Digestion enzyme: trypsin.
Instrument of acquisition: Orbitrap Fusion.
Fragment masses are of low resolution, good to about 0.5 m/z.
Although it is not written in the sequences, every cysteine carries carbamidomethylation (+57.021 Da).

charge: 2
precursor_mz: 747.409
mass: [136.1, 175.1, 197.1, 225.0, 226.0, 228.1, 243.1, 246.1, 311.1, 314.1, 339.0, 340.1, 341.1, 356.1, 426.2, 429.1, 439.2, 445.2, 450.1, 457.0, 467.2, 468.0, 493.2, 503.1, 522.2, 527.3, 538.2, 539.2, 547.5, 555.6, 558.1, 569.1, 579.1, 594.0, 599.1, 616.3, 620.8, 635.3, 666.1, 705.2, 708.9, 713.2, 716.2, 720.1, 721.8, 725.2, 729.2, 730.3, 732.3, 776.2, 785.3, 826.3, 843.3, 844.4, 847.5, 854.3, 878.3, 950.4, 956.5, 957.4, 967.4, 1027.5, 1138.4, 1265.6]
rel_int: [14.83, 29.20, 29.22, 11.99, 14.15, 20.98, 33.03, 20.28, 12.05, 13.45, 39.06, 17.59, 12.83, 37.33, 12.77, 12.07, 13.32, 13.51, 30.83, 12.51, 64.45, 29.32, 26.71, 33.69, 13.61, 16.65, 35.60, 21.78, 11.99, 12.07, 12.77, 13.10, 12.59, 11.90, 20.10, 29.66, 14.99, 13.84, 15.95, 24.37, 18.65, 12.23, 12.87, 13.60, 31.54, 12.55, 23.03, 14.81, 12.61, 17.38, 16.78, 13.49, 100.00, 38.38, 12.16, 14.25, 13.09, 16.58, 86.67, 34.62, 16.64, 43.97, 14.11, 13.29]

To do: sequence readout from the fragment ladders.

Taking the precursor at m/z 747.409 with its charge of 2+, we get a neutral mass of 1492.803 Da.

The y ladder begins at 19.018 (water plus a proton) and is read from the C-terminus:
y1 175.1: +156.1 = R
y2 246.1: +71.0 = A
y4 503.1: +257.0 = possibly A + W, or C(+57.02) + P, or E + K/Q, or R + T (order not shown)
y5 616.3: +113.2 = L/I
y6 729.2: +112.9 = L/I
y7 843.3: +114.1 = N
y8 956.5: +113.2 = L/I
y9 1027.5: +71.0 = A
Remainder from the last y ion to MH+: 466.3 = residues left unassigned

The b ions, taken from the N-terminus, build up from a proton (1.007):
b2 225.0: +224.0 = possibly H + S (order not shown)
b3 339.0: +114.0 = N
b4 467.2: +128.2 = K/Q
b5 538.2: +71.0 = A
b? 878.3: +340.1 = residues left unassigned

Reading, N- to C-terminus: [224.0 Da]N(K/Q)ALNLL[257.0 Da]AR (unresolved stretches are given as masses). Read L as L or I.

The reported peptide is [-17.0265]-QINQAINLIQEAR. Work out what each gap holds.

Gap 224.0 -> [-17.0265]-QI (224.116)
Gap 257.0 -> QE (257.101)
The whole peptide comes to 1492.800 Da, against 1492.803 measured.

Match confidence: confident, 99%
Peak annotations:
175.1 y1+
246.1 y2+
503.1 y4+
616.3 y5+
729.2 y6+
843.3 y7+
956.5 y8+
1027.5 y9+
635.3 y11++
225.0 b2+
339.0 b3+
467.2 b4+
538.2 b5+
878.3 b8+
228.1 y2-H2O+
826.3 y7-NH3+
450.1 b4-NH3+
197.1 a2+
311.1 a3+
439.2 a4+
844.4 y7+ 13C
957.4 y8+ 13C